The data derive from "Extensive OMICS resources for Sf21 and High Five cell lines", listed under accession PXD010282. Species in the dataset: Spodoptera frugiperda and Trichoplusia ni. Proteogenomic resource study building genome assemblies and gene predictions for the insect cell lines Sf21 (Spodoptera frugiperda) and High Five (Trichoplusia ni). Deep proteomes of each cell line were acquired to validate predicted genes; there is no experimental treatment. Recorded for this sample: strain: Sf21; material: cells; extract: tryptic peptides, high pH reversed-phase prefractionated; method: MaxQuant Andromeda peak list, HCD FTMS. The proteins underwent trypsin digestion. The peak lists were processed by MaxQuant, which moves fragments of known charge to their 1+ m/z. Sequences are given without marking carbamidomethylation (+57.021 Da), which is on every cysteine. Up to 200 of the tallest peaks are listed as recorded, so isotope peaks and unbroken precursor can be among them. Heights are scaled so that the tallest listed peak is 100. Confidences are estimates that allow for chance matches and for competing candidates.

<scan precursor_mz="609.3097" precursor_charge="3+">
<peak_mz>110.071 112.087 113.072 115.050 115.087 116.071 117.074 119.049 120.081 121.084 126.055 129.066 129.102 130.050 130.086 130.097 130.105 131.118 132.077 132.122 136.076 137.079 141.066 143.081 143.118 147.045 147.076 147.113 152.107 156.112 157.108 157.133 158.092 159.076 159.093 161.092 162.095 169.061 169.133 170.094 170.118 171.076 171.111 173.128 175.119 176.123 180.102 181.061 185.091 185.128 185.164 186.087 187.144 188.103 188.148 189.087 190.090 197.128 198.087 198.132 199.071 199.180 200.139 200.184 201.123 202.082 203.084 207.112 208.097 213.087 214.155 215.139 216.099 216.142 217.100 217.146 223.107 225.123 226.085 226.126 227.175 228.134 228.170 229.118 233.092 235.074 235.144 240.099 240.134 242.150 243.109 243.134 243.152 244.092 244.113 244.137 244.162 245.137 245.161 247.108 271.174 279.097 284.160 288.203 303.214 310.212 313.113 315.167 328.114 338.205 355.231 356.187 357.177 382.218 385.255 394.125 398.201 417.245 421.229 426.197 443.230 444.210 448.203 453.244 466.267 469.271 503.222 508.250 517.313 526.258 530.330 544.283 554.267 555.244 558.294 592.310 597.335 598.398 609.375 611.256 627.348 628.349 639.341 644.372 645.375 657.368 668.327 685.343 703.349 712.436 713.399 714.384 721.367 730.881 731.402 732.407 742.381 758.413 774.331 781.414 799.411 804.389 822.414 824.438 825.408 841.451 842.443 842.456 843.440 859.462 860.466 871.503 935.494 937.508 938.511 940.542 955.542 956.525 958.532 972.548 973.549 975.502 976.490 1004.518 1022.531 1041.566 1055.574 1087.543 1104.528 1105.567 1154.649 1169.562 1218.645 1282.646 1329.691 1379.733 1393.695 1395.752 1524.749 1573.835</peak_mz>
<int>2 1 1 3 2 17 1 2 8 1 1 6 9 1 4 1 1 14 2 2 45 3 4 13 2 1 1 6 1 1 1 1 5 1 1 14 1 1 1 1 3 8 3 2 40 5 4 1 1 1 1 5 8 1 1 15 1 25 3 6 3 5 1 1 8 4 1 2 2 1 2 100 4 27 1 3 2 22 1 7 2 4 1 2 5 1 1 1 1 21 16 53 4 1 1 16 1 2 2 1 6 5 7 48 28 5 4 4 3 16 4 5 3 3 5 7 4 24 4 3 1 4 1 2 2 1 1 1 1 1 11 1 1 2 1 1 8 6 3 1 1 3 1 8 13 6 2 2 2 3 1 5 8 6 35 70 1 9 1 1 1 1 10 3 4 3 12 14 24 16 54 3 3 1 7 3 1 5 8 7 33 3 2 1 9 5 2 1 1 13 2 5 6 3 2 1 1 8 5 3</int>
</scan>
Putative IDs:
  STIGGQIM[+15.9949]SLTGM[+15.9949]VDKR (99%)
PTMs: oxidation on M8 and oxidation on M13 | Molecular formula: C74H132N22O27S2 | Calculated monoisotopic mass: 1824.9074 Da | Intensity explained: 17% | Bonds covered: 11 of 16 | Neutral mass: 1824.907 Da | Order not fixed by the main ion series: S1-T2, G4-Q6, G12-M13, V14-D15
Peak labels: 112.087 -> Imm-R-NH3 | 157.108 -> y(1)-H2O | 158.092 -> y(1)-NH3 | 161.092 -> a(2) | 162.095 -> a(2) isotope | 171.076 -> b(2)-H2O | 175.119 -> y(1) | 176.123 -> y(1) isotope | 189.087 -> b(2) | 190.090 -> b(2) isotope | 284.160 -> b(3)-H2O | 303.214 -> y(2) | 398.201 -> b(5)-H2O | 517.313 -> y(4) | 526.258 -> b(6)-H2O | 639.341 -> b(7)-H2O | 657.368 -> y(6)-CH4SO | 703.349 -> y(6)-H2O | 721.367 -> y(6) | 758.413 -> y(7)-CH4SO | 804.389 -> b(8) | 822.414 -> y(7) | 871.503 -> y(8)-CH4SO | 935.494 -> y(8) | 958.532 -> y(9)-CH4SO | 1004.518 -> b(10) | 1022.531 -> y(9) | 1087.543 -> b(11)-H2O | 1105.567 -> b(11) | 1169.562 -> y(10) | 1218.645 -> y(11)-CH4SO | 1282.646 -> y(11) | 1393.695 -> y(12)-NH3 | 1524.749 -> y(14) | 1573.835 -> y(15)-CH4SO